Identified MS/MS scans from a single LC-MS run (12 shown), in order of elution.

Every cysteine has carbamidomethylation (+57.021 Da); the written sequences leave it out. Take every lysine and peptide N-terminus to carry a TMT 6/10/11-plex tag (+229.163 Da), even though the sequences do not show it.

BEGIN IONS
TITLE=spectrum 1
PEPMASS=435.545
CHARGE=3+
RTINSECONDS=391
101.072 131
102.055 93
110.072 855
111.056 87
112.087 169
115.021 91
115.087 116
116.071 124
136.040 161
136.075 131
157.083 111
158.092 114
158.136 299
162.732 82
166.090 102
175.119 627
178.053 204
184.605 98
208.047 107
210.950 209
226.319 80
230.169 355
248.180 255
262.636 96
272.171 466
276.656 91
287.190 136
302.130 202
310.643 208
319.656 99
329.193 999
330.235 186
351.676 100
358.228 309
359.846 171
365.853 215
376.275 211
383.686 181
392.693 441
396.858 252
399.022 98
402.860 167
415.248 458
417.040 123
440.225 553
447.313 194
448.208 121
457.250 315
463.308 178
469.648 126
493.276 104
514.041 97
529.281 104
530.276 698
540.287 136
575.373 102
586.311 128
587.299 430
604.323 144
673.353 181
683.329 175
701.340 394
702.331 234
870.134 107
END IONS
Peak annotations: 175.119: y1+ +R | 272.171: y2+ +P | 329.193: y3+ +G | 457.250: y4+ +Q | 287.190: b1+ +G | 358.228: b2+ +A | 415.248: b3+ +G | 530.276: b4+ +N[+0.9840] | 587.299: b5+ +G | 701.340: b6+ +N | 158.092: y1-NH3+ | 440.225: y4-NH3+ | 540.287: y5-CH4SO+ | 683.329: b6-H2O+ | 330.235: a2+ | 101.072: immonium Q | 112.087: immonium R-NH3 | 230.169: tag ion
Best match: GAGN[+0.9840]GNM[+15.9949]QGPR
Posterior probability: 0.98
Elemental formula: C48[13C]4H86N17[15N]O19S
Matched intensity: 46%
Neutral mass: 1303.613 Da

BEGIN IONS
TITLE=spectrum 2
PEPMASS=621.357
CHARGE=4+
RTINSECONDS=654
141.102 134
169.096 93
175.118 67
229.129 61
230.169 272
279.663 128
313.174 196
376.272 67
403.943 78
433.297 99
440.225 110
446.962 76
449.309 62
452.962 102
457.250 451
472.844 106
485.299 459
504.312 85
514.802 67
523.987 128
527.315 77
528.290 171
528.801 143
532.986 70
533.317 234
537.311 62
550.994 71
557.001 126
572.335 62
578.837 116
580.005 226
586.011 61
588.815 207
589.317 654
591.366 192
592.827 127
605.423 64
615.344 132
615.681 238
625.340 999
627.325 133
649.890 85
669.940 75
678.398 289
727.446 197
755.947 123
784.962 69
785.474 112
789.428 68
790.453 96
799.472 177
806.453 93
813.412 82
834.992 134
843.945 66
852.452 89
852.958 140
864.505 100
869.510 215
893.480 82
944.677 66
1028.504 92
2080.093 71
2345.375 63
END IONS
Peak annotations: 175.118: y1+ +R | 457.250: y4+ +PNA | 229.129: y4++ | 528.290: y5+ +A | 625.340: y6+ +P | 313.174: y6++ | 813.412: y8+ +ST | 1028.504: y11+ +GSA | 944.677: b2+ +KK | 472.844: b2++ | 605.423: b5++ +PPA | 403.943: b5+++ | 669.940: b6++ +E | 446.962: b6+++ | 727.446: b7++ +N[+0.9840] | 485.299: b7+++ | 504.312: b8+++ +G | 799.472: b9++ +S | 533.317: b9+++ | 834.992: b10++ +A | 557.001: b10+++ | 586.011: b11+++ +S | 440.225: y4-NH3+ | 869.510: b11-H2O++ | 141.102: internal PA-CO | 169.096: internal PA | 230.169: tag ion
Best match: KKPPAEN[+0.9840]GSASTPAPNAR with an M+1 precursor
Posterior probability: 0.90
Elemental formula: C99[13C]12H184N27[15N]3O33
Matched intensity: 51%
Taxon: Gallus gallus
Neutral mass: 2481.399 Da (M+1 peak)

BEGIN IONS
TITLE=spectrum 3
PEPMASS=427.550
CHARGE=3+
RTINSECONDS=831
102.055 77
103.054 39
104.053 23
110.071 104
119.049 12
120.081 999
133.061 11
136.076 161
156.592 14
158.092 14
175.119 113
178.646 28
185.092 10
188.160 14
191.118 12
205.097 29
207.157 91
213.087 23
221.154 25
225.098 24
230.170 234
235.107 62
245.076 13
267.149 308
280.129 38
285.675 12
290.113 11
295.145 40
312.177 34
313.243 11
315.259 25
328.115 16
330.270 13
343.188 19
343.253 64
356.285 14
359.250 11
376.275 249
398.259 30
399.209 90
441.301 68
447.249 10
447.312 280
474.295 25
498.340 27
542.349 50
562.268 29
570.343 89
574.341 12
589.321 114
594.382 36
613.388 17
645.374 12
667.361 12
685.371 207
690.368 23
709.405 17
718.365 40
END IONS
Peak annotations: 175.119: y1+ +R | 312.177: y2+ +H | 156.592: y2++ | 399.209: y3+ +S | 562.268: y4+ +Y | 343.253: b1+ +L | 474.295: b2+ +M | 589.321: b3+ +D | 718.365: b4+ +E | 158.092: y1-NH3+ | 315.259: a1+ | 690.368: a4+ | 102.055: immonium E | 104.053: immonium M | 110.071: immonium H | 136.076: immonium Y | 230.170: tag ion
Best match: LMDEYSHR with an M+1 precursor
Posterior probability: 0.99
Elemental formula: C52[13C]4H87N14[15N]O17S
Matched intensity: 28%
Taxon: Gallus gallus
Neutral mass: 1279.628 Da (M+1 peak)

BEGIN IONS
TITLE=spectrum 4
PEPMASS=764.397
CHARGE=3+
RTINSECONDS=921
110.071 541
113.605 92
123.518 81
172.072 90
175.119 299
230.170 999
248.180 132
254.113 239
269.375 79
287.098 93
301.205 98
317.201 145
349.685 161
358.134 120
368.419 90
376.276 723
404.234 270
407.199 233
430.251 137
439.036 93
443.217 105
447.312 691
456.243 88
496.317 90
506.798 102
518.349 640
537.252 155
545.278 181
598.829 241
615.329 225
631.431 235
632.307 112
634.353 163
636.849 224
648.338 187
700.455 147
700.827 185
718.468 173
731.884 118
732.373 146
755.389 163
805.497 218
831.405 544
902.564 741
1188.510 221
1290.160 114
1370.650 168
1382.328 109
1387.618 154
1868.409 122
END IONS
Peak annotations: 376.276: y1+ +K | 447.312: y2+ +A | 518.349: y3+ +A | 631.431: y4+ +L | 718.468: y5+ +S | 805.497: y6+ +S | 317.201: b1+ +S | 404.234: b2+ +S | 615.329: b4+ +PN | 831.405: b6+ +TD | 1387.618: b12+ | 700.455: y5-H2O+ | 506.798: y8-H2O++ | 172.072: internal NG | 287.098: internal NGD | 358.134: internal DANG | 456.243: internal PSSLA | 230.170: tag ion
Best match: SSPNTDANGDAQPSSLAAK with an M+2 precursor
Posterior probability: 0.99
Elemental formula: C89[13C]8H159N25[15N]2O36
Matched intensity: 49%
Taxon: Gallus gallus
Neutral mass: 2290.169 Da (M+2 peak)

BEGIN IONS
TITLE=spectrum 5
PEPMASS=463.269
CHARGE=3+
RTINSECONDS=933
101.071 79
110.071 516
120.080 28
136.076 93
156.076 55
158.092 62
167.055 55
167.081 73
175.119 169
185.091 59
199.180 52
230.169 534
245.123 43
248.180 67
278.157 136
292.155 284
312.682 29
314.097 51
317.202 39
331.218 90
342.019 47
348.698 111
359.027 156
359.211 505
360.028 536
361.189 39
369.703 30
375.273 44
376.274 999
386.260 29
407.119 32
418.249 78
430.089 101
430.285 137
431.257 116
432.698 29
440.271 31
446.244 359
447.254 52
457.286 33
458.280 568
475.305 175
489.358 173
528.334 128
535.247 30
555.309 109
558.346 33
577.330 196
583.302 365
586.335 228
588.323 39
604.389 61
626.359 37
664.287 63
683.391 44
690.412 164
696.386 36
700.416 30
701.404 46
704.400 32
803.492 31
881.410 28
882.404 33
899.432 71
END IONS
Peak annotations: 175.119: y1+ +R | 577.330: y5+ | 690.412: y6+ +L | 803.492: y7+ +L | 317.202: b1+ +S | 446.244: b2+ +E | 583.302: b3+ +H | 292.155: b3++ | 696.386: b4+ +L | 348.698: b4++ | 158.092: y1-NH3+ | 245.123: y2-NH3+ | 418.249: a2+ | 555.309: a3+ | 110.071: immonium H | 230.169: tag ion
Best match: SEHLLLTTSR with an M+2 precursor
Posterior probability: 0.90
Elemental formula: C57[13C]4H105N16[15N]O19
Matched intensity: 36%
Taxon: Gallus gallus
Neutral mass: 1386.785 Da (M+2 peak)

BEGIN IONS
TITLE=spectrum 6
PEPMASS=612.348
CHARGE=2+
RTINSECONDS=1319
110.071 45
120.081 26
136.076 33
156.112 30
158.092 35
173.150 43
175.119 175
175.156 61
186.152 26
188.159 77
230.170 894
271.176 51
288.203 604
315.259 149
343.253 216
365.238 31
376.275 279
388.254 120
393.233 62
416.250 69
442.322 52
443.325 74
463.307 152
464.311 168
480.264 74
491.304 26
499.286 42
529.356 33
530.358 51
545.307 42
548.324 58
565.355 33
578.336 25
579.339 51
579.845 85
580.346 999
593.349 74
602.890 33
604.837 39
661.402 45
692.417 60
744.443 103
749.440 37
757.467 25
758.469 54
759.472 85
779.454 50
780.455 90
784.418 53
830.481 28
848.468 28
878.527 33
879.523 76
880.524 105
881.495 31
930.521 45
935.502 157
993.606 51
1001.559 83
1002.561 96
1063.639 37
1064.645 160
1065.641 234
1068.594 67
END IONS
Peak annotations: 175.119: y1+ +R | 288.203: y2+ +L | 393.233: b1+ +Y | 480.264: b2+ +S | 593.349: b3+ +I | 692.417: b4+ +V | 749.440: b5+ +G | 935.502: b7+ +AD | 158.092: y1-NH3+ | 271.176: y2-NH3+ | 365.238: a1+ | 565.355: a3+ | 136.076: immonium Y | 230.170: tag ion
Best match: YSIVGADLR with an M+1 precursor
Posterior probability: 0.90
Elemental formula: C52[13C]4H92N13[15N]O16
Matched intensity: 33%
Taxon: Gallus gallus
Neutral mass: 1222.681 Da (M+1 peak)

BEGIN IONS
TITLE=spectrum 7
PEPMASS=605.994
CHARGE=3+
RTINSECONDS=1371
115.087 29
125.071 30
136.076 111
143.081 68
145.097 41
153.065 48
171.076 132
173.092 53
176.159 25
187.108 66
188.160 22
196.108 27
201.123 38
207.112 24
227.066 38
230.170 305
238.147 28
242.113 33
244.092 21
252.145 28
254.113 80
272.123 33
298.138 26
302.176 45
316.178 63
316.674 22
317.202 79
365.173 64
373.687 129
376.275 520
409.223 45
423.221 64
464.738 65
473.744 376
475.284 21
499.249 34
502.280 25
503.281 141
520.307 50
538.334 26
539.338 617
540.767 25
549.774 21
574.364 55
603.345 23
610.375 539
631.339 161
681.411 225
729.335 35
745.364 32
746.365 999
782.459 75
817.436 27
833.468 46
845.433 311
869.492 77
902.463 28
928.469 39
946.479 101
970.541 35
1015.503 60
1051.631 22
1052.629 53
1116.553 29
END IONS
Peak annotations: 376.275: y1+ +K | 539.338: y2+ +Y | 610.375: y3+ +A | 681.411: y4+ +A | 782.459: y5+ +T | 869.492: y6+ +S | 970.541: y7+ +T | 317.202: b1+ +S | 503.281: b2+ +W | 631.339: b3+ +Q | 746.365: b4+ +D | 845.433: b5+ +V | 946.479: b6+ +T | 729.335: b4-NH3+ | 928.469: b6-H2O+ | 1015.503: b7-H2O+ | 1116.553: b8-H2O+ | 475.284: a2+ | 603.345: a3+ | 817.436: a5+ | 115.087: internal AA-CO | 143.081: internal AA | 145.097: internal TA-CO | 173.092: internal TA | 201.123: internal VT | 244.092: internal QD | 136.076: immonium Y | 230.170: tag ion
Best match: SWQDVTSTAAYK with an M+1 precursor
Posterior probability: 0.99
Elemental formula: C76[13C]8H129N17[15N]2O25
Matched intensity: 71%
Taxon: Gallus gallus
Neutral mass: 1814.960 Da (M+1 peak)

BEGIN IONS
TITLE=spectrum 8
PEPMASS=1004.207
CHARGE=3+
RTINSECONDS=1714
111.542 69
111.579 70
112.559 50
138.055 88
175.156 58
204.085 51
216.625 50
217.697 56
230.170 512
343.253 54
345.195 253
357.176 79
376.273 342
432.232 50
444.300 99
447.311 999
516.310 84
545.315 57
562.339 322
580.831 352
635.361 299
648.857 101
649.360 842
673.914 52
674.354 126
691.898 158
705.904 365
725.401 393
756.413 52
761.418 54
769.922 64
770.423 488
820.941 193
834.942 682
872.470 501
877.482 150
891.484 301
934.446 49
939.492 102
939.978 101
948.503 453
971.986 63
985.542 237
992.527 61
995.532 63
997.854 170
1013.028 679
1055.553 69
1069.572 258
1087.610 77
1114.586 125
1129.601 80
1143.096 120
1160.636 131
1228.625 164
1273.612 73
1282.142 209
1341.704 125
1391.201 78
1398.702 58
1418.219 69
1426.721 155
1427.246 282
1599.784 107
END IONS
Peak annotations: 376.273: y1+ +K | 447.311: y2+ +A | 562.339: y3+ +D | 725.401: y4+ +Y | 872.470: y5+ +F | 985.542: y6+ +L | 1114.586: y7+ +E | 1228.625: y8+ +N | 1341.704: y9+ +I | 1599.784: y11+ +EE | 345.195: b1+ +D | 432.232: b2+ +S | 545.315: b3+ +I | 674.354: b4+ +E | 516.310: b5++ +K | 1160.636: b6+ +E | 580.831: b6++ | 649.360: b7++ +H | 705.904: b8++ +I | 770.423: b9++ +E | 834.942: b10++ +E | 891.484: b11++ +I | 948.503: b12++ +N | 1013.028: b13++ +E | 1069.572: b14++ +L | 1143.096: b15++ +F | 1282.142: b17++ +YD | 761.418: b9-H2O++ | 939.492: b12-H2O++ | 939.978: b12-NH3++ | 997.854: parent-H2O+++ | 357.176: internal EIN | 230.170: tag ion
Best match: DSIEKEHIEEINELFYDAK with an M+1 precursor
Posterior probability: 0.99
Elemental formula: C127[13C]12H216N27[15N]3O43
Matched intensity: 77%
Neutral mass: 3009.599 Da (M+1 peak)

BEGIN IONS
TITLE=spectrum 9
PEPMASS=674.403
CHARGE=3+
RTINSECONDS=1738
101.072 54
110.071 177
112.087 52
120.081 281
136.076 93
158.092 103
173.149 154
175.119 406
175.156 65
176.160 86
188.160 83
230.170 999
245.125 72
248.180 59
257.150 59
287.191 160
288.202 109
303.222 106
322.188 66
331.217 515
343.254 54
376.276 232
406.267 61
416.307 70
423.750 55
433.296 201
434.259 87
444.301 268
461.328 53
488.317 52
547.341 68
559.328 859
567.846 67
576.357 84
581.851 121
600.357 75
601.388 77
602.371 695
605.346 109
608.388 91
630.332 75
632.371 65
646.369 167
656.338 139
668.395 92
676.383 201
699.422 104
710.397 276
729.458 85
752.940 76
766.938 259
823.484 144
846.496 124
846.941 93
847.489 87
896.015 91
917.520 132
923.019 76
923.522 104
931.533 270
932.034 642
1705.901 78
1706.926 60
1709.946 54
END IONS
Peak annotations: 175.119: y1+ +R | 488.317: y4+ +LLS | 729.458: y6+ +QL | 608.388: y8++ +KE | 287.191: b1+ +G | 434.259: b2+ +F | 547.341: b3+ +L | 676.383: b4+ +E | 581.851: b6++ +EK | 646.369: b7++ +E | 710.397: b8++ +Q | 766.938: b9++ +L | 823.484: b10++ +L | 923.522: b12++ +LS | 158.092: y1-NH3+ | 245.125: y2-NH3+ | 406.267: a2+ | 668.395: parent-NH3+++ | 101.072: immonium Q | 112.087: immonium R-NH3 | 120.081: immonium F | 230.170: tag ion
Best match: GFLEEKEQLLLSR with an M+1 precursor
Posterior probability: 0.99
Elemental formula: C86[13C]8H156N20[15N]2O26
Matched intensity: 37%
Taxon: Gallus gallus
Neutral mass: 2020.187 Da (M+1 peak)

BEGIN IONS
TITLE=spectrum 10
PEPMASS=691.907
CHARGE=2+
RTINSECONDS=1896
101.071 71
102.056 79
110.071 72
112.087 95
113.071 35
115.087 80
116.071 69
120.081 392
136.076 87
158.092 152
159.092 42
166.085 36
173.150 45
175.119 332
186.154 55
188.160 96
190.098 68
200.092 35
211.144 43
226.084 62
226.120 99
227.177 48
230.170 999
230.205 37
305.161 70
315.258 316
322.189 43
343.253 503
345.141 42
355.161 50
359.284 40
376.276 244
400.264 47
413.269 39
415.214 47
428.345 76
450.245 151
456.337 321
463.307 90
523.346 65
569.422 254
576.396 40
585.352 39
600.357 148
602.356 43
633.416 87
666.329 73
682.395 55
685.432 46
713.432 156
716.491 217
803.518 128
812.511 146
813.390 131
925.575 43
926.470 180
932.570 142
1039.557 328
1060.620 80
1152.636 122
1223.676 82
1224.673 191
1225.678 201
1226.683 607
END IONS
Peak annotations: 175.119: y1+ +R | 322.189: y2+ +F | 450.245: y3+ +Q | 666.329: y5+ +SE | 813.390: y6+ +F | 926.470: y7+ +L | 1039.557: y8+ +I | 343.253: b1+ +I | 456.337: b2+ +I | 569.422: b3+ +L | 716.491: b4+ +F | 803.518: b5+ +S | 932.570: b6+ +E | 1060.620: b7+ +Q | 158.092: y1-NH3+ | 305.161: y2-NH3+ | 315.258: a1+ | 428.345: a2+ | 682.395: parent-H2O++ | 227.177: internal IL | 345.141: internal SEQ | 101.071: immonium Q | 102.056: immonium E | 112.087: immonium R-NH3 | 120.081: immonium F | 230.170: tag ion
Best match: IILFSEQFR with an M+1 precursor
Posterior probability: 0.99
Elemental formula: C63[13C]4H105N14[15N]O16
Matched intensity: 60%
Taxon: Gallus gallus
Neutral mass: 1381.799 Da (M+1 peak)

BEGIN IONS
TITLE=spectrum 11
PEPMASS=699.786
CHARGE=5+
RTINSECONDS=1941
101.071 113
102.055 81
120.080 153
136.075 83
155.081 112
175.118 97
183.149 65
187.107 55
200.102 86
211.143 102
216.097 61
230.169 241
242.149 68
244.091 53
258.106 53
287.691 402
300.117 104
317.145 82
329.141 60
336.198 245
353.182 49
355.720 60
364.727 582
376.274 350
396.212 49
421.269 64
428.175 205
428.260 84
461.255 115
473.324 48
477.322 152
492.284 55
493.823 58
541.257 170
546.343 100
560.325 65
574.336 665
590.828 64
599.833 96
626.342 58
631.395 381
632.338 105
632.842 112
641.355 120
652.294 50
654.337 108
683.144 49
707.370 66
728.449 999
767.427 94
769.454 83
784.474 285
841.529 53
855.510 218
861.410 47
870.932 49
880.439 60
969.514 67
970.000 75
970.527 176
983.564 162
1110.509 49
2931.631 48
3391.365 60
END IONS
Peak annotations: 376.274: y1+ +K | 477.322: y2+ +T | 287.691: y3++ +P | 631.395: y4+ +G | 728.449: y5+ +P | 364.727: y5++ | 841.529: y6+ +L | 421.269: y6++ | 461.255: b3+ +GSS | 574.336: b4+ +L | 784.474: b6+ +PL | 855.510: b7+ +A | 983.564: b8+ +Q | 355.720: y5-H2O++ | 546.343: a4+ | 155.081: internal PG | 183.149: internal LP-CO | 200.102: internal AQ | 211.143: internal LP | 216.097: internal NT | 242.149: internal LQ | 244.091: internal DQ | 258.106: internal QE | 300.117: internal PSD | 317.145: internal NTT | 353.182: internal PGPT | 428.175: internal QPSD | 541.257: internal PSDQL | 101.071: immonium Q | 102.055: immonium E | 230.169: tag ion
Best match: GSSLPLAQNTTMAQELQPSDQLLLPGPTK with an M+1 precursor
Posterior probability: 0.90
Elemental formula: C147[13C]8H259N37[15N]2O49S
Matched intensity: 70%
Taxon: Gallus gallus
Neutral mass: 3493.894 Da (M+1 peak)

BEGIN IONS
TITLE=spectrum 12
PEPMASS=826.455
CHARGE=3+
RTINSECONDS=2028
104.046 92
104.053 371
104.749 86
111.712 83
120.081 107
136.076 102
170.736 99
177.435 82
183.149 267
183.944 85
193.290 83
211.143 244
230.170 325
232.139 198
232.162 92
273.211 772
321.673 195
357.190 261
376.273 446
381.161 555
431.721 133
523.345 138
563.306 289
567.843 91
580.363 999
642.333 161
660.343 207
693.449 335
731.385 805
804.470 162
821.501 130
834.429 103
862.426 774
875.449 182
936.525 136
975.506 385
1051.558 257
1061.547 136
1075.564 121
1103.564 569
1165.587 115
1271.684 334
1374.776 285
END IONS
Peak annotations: 376.273: y1+ +K | 523.345: y2+ +F | 580.363: y3+ +G | 693.449: y4+ +I | 821.501: y5+ +Q | 936.525: y6+ +N[+0.9840] | 1051.558: y7+ +D | 1374.776: y10+ +PLL | 660.343: b6+ | 731.385: b7+ +A | 862.426: b8+ +M | 975.506: b9+ +L | 1103.564: b10+ +Q | 804.470: y5-NH3+ | 642.333: b6-H2O+ | 273.211: a1+ | 834.429: a8+ | 1075.564: a10+ | 183.149: internal PL-CO | 211.143: internal PL | 104.053: immonium M | 120.081: immonium F | 230.170: tag ion
Best match: AGGSASAMLQPLLDN[+0.9840]QIGFK
Posterior probability: 0.98
Elemental formula: C104[13C]8H183N25[15N]2O33S
Matched intensity: 71%
Taxon: Gallus gallus
Neutral mass: 2476.343 Da

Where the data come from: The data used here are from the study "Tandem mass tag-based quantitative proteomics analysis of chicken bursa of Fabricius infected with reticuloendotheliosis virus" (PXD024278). Origin (species): Gallus gallus. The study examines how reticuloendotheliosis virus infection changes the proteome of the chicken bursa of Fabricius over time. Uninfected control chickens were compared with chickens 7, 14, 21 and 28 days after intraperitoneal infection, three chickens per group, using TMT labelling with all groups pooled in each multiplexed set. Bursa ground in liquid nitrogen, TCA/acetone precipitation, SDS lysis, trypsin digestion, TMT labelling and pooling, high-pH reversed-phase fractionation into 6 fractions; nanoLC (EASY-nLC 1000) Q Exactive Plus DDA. Conditions of this sample: strain: specific-pathogen-free chicken; material: bursa of Fabricius; fraction: 5. Digested with trypsin. These are HCD spectra acquired on Q Exactive Plus.